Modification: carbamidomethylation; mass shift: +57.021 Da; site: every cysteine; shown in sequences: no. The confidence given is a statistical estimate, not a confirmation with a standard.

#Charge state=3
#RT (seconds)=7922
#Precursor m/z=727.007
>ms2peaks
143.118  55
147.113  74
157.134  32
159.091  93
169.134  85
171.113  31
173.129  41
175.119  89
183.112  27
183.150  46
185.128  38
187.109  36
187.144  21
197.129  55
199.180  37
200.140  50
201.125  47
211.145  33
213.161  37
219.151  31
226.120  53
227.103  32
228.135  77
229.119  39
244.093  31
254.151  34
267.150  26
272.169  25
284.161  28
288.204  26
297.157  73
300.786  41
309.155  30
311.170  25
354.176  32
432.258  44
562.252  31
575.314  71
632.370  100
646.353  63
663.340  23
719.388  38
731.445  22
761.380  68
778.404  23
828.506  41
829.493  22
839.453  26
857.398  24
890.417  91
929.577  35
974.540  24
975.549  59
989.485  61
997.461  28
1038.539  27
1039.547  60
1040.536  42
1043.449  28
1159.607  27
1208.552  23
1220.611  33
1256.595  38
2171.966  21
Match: AGPQTIECWFVEDAGGGGLSK
Conf.: 99%
Modifications: only the fixed ones | Formula: C95H143N25O32S | Intensity explained: 28% | Backbone bonds with an ion: 10 of 20 | Measured neutral mass: 2177.999 Da | Peptide ends: one end was not made by the enzyme | Stretches of unproven order: A1-P3, T5-C8, G15-S20
Matched peaks:
* 147.113 = y1
* 159.091 = W immonium
* 226.120 = b3
* 228.135 = GGL internal
* 244.093 = DAG internal
* 354.176 = b4
* 575.314 = y7
* 646.353 = y8
* 761.380 = y9
* 857.398 = b8
* 890.417 = y10
* 989.485 = y11
* 1043.449 = b9

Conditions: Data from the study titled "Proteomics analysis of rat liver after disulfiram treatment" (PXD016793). Organism(s): Rattus norvegicus. The study asks how long-term dietary disulfiram changes the liver proteome in relation to its anti-obesity effects. Male Sprague-Dawley rats were fed standard diet alone or supplemented with a low or high dose of disulfiram for 12 weeks (8 per group). Livers were analysed by label-free proteomics. Conditions of this sample: strain: Sprague-Dawley; material: liver; treatment: none (standard diet alone); dose: 0 mg/kg body weight; medium: standard diet; time: 12 weeks. The protease here was trypsin. Mass spectrometer Q Exactive, fragmentation HCD.